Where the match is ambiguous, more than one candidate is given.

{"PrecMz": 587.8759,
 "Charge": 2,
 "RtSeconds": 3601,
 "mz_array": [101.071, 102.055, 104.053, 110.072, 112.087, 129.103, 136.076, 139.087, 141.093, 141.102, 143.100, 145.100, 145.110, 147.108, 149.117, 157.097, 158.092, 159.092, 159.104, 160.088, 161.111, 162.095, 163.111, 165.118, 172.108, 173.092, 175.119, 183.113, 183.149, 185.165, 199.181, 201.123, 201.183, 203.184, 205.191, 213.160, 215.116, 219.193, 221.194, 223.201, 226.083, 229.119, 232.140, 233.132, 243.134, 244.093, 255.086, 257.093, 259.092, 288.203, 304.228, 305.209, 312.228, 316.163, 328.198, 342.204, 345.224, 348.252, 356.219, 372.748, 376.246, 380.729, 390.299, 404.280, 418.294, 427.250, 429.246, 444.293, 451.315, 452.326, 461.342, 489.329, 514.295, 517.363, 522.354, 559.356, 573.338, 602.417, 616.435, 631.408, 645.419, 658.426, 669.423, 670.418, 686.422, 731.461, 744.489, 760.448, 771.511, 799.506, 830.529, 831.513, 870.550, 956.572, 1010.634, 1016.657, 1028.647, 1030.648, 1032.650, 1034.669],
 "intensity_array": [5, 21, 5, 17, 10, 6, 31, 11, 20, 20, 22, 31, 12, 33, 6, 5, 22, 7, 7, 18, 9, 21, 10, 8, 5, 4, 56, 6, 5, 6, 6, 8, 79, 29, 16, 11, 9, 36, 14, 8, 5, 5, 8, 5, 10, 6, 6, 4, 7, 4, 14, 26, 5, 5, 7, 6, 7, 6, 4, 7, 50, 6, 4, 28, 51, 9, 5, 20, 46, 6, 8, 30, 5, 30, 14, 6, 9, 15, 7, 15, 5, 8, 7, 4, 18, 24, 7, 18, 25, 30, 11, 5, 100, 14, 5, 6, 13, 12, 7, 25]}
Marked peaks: 175.119 is y1, 232.140 is y2, 345.224 is y3, 444.293 is y4, 573.338 is y5, 686.422 is y6, 799.506 is y7, 376.246 is b1, 489.329 is b2, 602.417 is b3, 731.461 is b4, 830.529 is b5, 158.092 is y1-NH3, 215.116 is y2-NH3, 328.198 is y3-NH3, 348.252 is a1, 461.342 is a2, 342.204 is int. LEV, 356.219 is int. LLE, 102.055 is E immonium, 112.087 is R-NH3 immonium
Suggested sequence: [iTRAQ8plex]-ALLEVLGR (confidence 0.99)
Modifications: an iTRAQ 8-plex tag on the N-terminus; Calculated mass: 1173.7388 Da; Error: -1.3 ppm; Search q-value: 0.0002; Taxon: Homo sapiens; Residues the ladder does not order: none

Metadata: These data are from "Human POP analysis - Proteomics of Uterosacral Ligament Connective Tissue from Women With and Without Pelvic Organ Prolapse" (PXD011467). In terms of species, the sample is from Homo sapiens. The sample: material: uterosacral ligament connective tissue. The digestion used trypsin. Note that the instrument was Q Exactive.